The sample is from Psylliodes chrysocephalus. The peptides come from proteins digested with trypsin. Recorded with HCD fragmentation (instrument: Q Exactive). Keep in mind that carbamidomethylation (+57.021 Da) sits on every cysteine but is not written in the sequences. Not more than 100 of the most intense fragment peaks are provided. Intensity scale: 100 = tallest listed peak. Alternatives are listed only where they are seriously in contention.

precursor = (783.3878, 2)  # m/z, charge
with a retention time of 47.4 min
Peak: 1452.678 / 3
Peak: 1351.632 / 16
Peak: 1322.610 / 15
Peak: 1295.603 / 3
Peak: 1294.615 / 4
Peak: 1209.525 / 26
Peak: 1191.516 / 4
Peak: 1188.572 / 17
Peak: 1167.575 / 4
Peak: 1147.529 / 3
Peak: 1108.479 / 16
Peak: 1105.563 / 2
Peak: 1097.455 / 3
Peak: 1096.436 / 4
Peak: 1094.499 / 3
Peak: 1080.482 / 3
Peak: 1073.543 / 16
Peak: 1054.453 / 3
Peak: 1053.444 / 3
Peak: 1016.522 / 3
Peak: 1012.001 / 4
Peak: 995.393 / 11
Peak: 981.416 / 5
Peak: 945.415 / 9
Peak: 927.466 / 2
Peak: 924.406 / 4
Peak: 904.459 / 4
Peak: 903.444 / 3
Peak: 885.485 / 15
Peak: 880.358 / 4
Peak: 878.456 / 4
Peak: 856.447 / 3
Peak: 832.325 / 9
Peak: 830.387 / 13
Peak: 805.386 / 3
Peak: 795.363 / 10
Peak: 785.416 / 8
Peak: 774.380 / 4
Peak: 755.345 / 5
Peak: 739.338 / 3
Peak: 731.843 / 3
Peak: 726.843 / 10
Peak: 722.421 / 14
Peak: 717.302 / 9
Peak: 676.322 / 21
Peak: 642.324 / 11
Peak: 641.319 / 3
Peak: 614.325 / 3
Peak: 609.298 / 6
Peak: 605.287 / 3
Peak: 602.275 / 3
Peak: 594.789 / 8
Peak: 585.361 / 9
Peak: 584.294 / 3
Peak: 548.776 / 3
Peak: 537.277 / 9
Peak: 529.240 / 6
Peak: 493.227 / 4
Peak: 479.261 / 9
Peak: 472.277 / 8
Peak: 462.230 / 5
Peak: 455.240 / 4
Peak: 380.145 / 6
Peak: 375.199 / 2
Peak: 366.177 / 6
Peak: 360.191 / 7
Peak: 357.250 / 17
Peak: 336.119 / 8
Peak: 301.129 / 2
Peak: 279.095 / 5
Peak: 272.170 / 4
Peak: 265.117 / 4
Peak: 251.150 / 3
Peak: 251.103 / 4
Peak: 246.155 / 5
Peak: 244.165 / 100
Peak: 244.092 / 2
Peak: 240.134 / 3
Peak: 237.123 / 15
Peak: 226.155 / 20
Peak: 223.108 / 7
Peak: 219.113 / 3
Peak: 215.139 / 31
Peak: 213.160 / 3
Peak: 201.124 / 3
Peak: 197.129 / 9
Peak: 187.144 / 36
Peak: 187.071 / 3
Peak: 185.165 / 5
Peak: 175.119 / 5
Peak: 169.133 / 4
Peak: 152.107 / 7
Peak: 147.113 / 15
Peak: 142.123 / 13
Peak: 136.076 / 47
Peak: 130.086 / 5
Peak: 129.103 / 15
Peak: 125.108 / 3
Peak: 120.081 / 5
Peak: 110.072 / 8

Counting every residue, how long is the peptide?
13 amino acid residues.

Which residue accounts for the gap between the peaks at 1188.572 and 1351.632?
Delta = 163.060; match: tyrosine (Y) (residue mass 163.063).

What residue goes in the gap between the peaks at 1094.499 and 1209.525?
The distance between the peaks is 115.026, which fits the residue mass of aspartate (D), 115.027.

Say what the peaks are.
147.113 (y1 +K), 244.165 (y2 +P), 357.250 (y3 +I), 472.277 (y4 +D), 585.361 (y5 +L), 722.421 (y6 +H), 885.485 (y7 +Y), 1016.522 (y8 +M), 1073.543 (y9 +G), 537.277 (y9 2+), 1188.572 (y10 +D), 594.789 (y10 2+), 1351.632 (y11 +Y), 676.322 (y11 2+), 1452.678 (y12 +T), 726.843 (y12 2+), 215.139 (b2 +LT), 493.227 (b4 +YD), 981.416 (b8), 1094.499 (b9 +L), 1209.525 (b10 +D), 1322.610 (b11 +I), 129.103 (y1-H2O), 130.086 (y1-NH3), 226.155 (y2-H2O), 197.129 (b2-H2O), 360.191 (b3-H2O), 1191.516 (b10-H2O), 187.144 (a2), 1294.615 (a11), 774.380 (prec-H2O 2+), 237.123 (int(TY-CO)), 251.103 (int(YD-CO)), 251.150 (int(HL)), 265.117 (int(TY)), 279.095 (int(YD)), 301.129 (int(YH)), 336.119 (int(YDG)), 366.177 (int(HLD)), 380.145 (int(TYD)), 479.261 (int(HLDI)), 529.240 (int(YHLD)), 110.072 (immonium H), 136.076 (immonium Y)

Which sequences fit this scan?
LTYDGMYHLDIPK, 0.99

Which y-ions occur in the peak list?
y1, y2, y3, y4, y5, y6, y7, y8, y9, y10, y11 and y12.

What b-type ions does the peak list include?
b2, b4, b8, b9, b10 and b11.

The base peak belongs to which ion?
The annotation at m/z 244.165 is y2, which stands for the last 2 residues (PK), charge 1+.

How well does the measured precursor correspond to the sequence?
Expected m/z 783.3871; deviation +0.9 ppm.